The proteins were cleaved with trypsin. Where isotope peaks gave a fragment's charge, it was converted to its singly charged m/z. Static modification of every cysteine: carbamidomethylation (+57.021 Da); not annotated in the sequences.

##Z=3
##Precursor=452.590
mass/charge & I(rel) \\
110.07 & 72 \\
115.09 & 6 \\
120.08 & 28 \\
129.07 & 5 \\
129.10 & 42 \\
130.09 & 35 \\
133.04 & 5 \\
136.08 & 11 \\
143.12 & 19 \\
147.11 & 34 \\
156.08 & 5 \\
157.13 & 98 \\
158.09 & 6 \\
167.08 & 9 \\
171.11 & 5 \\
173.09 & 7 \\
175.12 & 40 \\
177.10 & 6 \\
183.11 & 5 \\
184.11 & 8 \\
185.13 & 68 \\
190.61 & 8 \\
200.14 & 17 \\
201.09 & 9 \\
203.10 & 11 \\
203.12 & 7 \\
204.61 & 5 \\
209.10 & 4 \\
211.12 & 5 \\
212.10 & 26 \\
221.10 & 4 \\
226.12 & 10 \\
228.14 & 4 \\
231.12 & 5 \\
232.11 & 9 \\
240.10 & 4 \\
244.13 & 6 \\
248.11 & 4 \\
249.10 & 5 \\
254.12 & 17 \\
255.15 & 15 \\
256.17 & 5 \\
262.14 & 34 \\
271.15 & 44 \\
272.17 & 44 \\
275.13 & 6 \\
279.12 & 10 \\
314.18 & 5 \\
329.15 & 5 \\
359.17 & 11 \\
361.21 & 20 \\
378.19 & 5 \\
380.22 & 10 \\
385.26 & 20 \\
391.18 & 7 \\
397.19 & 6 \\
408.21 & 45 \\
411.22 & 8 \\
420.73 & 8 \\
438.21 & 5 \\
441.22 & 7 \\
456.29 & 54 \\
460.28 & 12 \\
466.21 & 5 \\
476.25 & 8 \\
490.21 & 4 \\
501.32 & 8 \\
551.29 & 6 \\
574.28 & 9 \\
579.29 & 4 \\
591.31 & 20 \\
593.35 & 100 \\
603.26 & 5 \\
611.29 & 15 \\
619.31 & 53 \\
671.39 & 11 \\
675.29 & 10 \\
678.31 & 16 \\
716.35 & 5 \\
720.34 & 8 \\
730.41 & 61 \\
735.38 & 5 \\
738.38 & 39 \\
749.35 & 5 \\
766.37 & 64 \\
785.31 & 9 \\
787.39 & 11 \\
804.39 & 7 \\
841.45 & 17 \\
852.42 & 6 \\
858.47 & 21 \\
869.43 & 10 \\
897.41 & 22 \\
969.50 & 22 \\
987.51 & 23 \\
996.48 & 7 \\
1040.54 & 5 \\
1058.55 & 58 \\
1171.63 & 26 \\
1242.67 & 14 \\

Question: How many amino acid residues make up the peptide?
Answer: The peptide is 12 residues long.

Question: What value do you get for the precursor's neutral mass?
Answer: M = (m/z − 1.00728) × 3 = 1354.748 Da.

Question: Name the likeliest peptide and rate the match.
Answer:
  LALAEQHHALPR, 99%

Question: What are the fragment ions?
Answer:
110.07	imm. H
157.13	a2
158.09	y1-NH3
173.09	internal AE-CO
175.12	y1
185.13	b2
201.09	internal AE
209.10	internal HA
255.15	y2-NH3
272.17	y2
275.13	internal HH
329.15	internal AEQ
385.26	y3
456.29	y4
466.21	internal AEQH
593.35	y5
730.41	y6
841.45	y7-NH3
858.47	y7
969.50	y8-H2O
987.51	y8
1040.54	y9-H2O
1058.55	y9
1171.63	y10
1242.67	y11

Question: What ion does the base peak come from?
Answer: m/z 593.35 is labelled y5, which refers to the last 5 residues (HALPR), charge 1+.